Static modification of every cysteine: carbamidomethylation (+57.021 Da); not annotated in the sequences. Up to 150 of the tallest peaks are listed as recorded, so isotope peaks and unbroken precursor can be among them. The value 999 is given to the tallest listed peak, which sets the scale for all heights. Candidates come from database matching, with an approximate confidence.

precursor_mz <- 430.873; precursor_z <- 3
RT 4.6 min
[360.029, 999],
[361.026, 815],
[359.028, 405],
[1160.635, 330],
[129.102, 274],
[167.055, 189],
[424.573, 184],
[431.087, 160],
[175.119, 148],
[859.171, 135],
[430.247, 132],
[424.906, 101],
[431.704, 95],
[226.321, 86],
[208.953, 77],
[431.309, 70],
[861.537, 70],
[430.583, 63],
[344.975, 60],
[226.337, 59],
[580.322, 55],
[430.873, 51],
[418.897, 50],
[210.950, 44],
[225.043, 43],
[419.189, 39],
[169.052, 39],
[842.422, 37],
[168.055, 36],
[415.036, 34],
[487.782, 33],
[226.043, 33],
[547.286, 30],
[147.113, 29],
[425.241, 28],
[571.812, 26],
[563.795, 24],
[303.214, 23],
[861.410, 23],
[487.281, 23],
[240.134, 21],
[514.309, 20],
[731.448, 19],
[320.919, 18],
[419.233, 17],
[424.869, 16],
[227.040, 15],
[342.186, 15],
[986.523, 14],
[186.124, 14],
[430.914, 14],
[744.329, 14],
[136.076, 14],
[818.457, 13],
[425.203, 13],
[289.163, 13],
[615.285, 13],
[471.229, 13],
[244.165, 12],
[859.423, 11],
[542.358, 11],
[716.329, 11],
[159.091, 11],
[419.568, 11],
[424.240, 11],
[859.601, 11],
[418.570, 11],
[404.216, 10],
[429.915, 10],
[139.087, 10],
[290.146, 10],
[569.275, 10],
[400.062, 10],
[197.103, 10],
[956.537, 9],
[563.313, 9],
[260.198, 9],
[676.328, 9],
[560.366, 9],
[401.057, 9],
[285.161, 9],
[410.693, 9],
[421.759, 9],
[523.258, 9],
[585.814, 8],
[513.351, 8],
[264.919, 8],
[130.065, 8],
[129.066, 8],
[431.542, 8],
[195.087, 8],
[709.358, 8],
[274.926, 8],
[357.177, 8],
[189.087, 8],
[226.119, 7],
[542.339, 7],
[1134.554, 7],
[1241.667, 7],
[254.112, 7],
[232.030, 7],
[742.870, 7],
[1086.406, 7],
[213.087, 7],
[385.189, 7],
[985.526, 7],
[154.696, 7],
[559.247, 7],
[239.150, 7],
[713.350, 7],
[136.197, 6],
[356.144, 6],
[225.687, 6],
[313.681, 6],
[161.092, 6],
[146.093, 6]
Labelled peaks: 175.119 [y1] | 290.146 [y2] | 419.189 [y3] | 547.286 [y4] | 676.328 [y5] | 410.693 [y7^2] | 342.186 [b3] | 471.229 [b4] | 615.285 [b6] | 744.329 [b7] | 197.103 [b2-17] | 716.329 [a7] | 424.869 [precursor-18^3] | 430.873 [precursor^3] | 425.203 [precursor-18^3+i]
Peptide call: GRQEGSEKEDR - 0.90
Modifications: none
Bonds covered: 7 of 10
Protein match: Leucine rich repeat containing 47 (Lrrc47, F1LT49)
Location: 291-301
Protein's organism: Rattus norvegicus

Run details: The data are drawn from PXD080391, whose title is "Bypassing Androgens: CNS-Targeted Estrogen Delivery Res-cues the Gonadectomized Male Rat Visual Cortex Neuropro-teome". The sample analysed here came from Rattus norvegicus. Visual cortex homogenized in 8 M urea, reduced, alkylated, trypsin digested, C18 cleanup; nanoLC on PepMap Neo C18 with Orbitrap Exploris 480, positive mode, DDA (90 min gradient) and DIA (60 min, variable 8 m/z windows). Recorded for this sample: strain: Brown Norway; material: visual cortex. Protein digestion was performed with trypsin. MS used: Orbitrap Exploris 480.